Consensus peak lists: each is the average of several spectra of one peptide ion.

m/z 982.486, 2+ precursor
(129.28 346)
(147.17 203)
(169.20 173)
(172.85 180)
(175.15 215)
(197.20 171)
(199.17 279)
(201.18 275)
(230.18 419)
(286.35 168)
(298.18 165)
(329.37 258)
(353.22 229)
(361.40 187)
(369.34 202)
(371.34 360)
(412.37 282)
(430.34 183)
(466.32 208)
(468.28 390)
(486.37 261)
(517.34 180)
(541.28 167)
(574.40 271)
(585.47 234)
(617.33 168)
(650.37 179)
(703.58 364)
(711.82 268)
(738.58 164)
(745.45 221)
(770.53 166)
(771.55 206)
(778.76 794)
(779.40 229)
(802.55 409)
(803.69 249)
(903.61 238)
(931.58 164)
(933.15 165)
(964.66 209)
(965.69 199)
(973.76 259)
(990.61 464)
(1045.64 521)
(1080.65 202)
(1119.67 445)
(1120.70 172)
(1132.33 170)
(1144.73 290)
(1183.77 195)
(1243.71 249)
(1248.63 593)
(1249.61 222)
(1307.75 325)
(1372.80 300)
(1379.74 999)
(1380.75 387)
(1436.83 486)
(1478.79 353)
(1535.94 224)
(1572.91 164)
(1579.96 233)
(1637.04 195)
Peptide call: VPTSTVMEESTVENVVSR, 99%
Mods: none
Elemental formula: C81H138N22O32S
Calculated monoisotopic mass: 1962.9568 Da
Intensity explained: 46%
Bonds covered: 15 of 17
Fragment matches: a2 at 169.20, y1 at 175.15, b2 at 197.20, b3 at 298.18, y3 at 361.40, b5-18 at 468.28, b5 at 486.37, y5 at 574.40, b6 at 585.47, y6 at 703.58, y7 at 802.55, y7 M+1 at 803.69, y8 at 903.61, y17^2 at 933.15, precursor-18^2 at 973.76, y9 at 990.61, y10 at 1119.67, y10 M+1 at 1120.70, b12-18 at 1243.71, y11 at 1248.63, y11 M+1 at 1249.61, b13-18 at 1372.80, y12 at 1379.74, y12 M+1 at 1380.75, y13 at 1478.79, y14 at 1579.96

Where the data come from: Sample: Zea mays. The experiment used HCD for fragmentation. Fragment tolerance: 0.5 m/z.